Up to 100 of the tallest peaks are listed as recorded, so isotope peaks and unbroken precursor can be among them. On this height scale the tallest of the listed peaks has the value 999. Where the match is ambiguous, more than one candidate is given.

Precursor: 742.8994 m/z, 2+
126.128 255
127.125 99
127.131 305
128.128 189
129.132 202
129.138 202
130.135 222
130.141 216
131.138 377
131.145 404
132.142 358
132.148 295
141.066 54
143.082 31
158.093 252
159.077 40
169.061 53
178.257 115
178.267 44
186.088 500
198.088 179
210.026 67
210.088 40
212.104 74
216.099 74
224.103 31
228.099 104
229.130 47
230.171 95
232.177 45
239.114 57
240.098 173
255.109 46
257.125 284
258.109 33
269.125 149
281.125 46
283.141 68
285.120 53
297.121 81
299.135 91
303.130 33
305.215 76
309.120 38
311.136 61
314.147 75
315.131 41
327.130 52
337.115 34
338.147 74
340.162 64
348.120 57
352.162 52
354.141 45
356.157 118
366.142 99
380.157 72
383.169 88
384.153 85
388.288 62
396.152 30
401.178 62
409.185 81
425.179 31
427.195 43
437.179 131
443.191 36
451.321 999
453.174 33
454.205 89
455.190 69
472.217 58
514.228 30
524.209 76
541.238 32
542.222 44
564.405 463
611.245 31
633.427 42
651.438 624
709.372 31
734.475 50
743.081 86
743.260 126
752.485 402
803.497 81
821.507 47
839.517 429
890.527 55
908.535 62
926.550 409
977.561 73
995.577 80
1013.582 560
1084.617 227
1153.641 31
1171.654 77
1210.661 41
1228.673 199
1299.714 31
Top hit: NAAGSASSSTSLK[TMTpro], 99%
Modifications: a TMTpro tag on K13
Elemental formula: C54[13C]7H106N16[15N]2O24
Calculated monoisotopic mass: 1483.7803 Da
Mass error: +2.7 ppm
Intensity explained: 78%
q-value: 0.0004
Protein match: Titin (Ttn, A2ASS6)
Species: Mus musculus
Residues the ladder does not order: N1-A2
Fragment annotation: 126.128 = reporter | 127.125 = reporter | 127.131 = reporter | 128.128 = reporter | 129.132 = reporter | 129.138 = reporter | 130.135 = reporter | 130.141 = reporter | 131.138 = reporter | 131.145 = reporter | 132.142 = reporter | 132.148 = reporter | 141.066 = int(SA-H2O) | 143.082 = int(AA) | 158.093 = a2 | 159.077 = int(SA) | 169.061 = b2-NH3 | 186.088 = b2 | 198.088 = int(AGS-H2O) | 216.099 = int(AGS) | 229.130 = a3 | 239.114 = b3-H2O | 240.098 = b3-NH3 | 257.125 = b3 | 297.121 = b4-NH3 | 303.130 = int(GSAS) | 305.215 = intact tag | 314.147 = b4 | 383.169 = b5-H2O | 384.153 = b5-NH3 | 401.178 = b5 | 451.321 = y1 | 454.205 = b6-H2O | 455.190 = b6-NH3 | 472.217 = b6 | 541.238 = b7-H2O | 542.222 = b7-NH3 | 564.405 = y2 | 633.427 = y3-H2O | 651.438 = y3 | 734.475 = y4-H2O | 752.485 = y4 | 821.507 = y5-H2O | 839.517 = y5 | 908.535 = y6-H2O | 926.550 = y6 | 995.577 = y7-H2O | 1013.582 = y7 | 1084.617 = y8 | 1153.641 = y9-H2O | 1171.654 = y9 | 1210.661 = y10-H2O | 1228.673 = y10 | 1299.714 = y11

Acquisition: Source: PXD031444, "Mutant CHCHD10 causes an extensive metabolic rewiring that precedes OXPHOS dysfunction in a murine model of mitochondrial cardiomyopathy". The sample under study is from Mus musculus. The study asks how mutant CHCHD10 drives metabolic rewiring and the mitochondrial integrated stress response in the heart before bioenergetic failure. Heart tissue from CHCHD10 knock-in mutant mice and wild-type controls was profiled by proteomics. Sample details: material: heart. Peptides were produced with trypsin as the protease. MS/MS on Orbitrap Fusion Lumos, fragmentation by HCD.